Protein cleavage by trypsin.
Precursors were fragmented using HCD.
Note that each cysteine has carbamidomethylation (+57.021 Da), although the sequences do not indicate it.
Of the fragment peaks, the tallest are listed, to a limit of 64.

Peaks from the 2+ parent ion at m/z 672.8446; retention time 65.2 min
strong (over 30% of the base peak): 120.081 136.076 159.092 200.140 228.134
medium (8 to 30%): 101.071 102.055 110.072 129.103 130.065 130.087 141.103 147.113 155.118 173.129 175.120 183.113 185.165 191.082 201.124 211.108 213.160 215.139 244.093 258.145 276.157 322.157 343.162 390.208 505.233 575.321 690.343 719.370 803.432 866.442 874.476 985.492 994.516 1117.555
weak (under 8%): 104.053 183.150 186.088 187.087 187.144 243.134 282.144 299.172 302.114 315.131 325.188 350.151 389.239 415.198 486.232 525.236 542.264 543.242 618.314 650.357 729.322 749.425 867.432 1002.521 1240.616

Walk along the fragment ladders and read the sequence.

The uncharged mass of the precursor at m/z 672.8446 (2+) is 1343.675 Da.

y series, read from the C-terminus, beginning at water plus a proton (19.018):
y1 147.113: +128.095 = K
y2 276.157: +129.044 = E
y3 389.239: +113.082 = L/I
y4 575.321: +186.082 = W
y5 690.343: +115.022 = D
y6 803.432: +113.089 = L/I
y7 874.476: +71.044 = A
y8 1002.521: +128.045 = Q
y9 1117.555: +115.034 = D
From the last y ion up to MH+: 227.13 = maybe A + R, or L/I + N, or Q + V; order not shown

Reading the b ions from the N-terminus, with a proton (1.007) as the start:
b2 228.134: +227.127 = maybe A + R, or L/I + N, or Q + V; order not shown
b3 343.162: +115.028 = D
b5 542.264: +199.102 = maybe A + Q; order not shown

Together the steps give <227.127>DQALDWLEK, with each open stretch written as its mass. L is written for L/I.

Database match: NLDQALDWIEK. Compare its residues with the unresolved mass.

Gap 227.127 -> NL (227.127)
The whole peptide comes to 1343.672 Da, against 1343.675 measured.

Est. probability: 0.99
Ions assigned: y1 = 147.113 | y2 = 276.157 | y3 = 389.239 | y4 = 575.321 | y5 = 690.343 | y6 = 803.432 | y7 = 874.476 | y8 = 1002.521 | y9 = 1117.555 | b2 = 228.134 | b3 = 343.162 | b5 = 542.264 | y1-H2O = 129.103 | y1-NH3 = 130.087 | y2-H2O = 258.145 | y8-NH3 = 985.492 | b2-NH3 = 211.108 | b5-NH3 = 525.236 | a2 = 200.140 | internal-IE-CO = 215.139 | internal-IE = 243.134 | internal-DQ = 244.093 | internal-DW = 302.114 | internal-DQA = 315.131 | internal-LDW = 415.198 | internal-ALDW = 486.232 | immonium Q = 101.071 | immonium E = 102.055 | immonium W = 159.092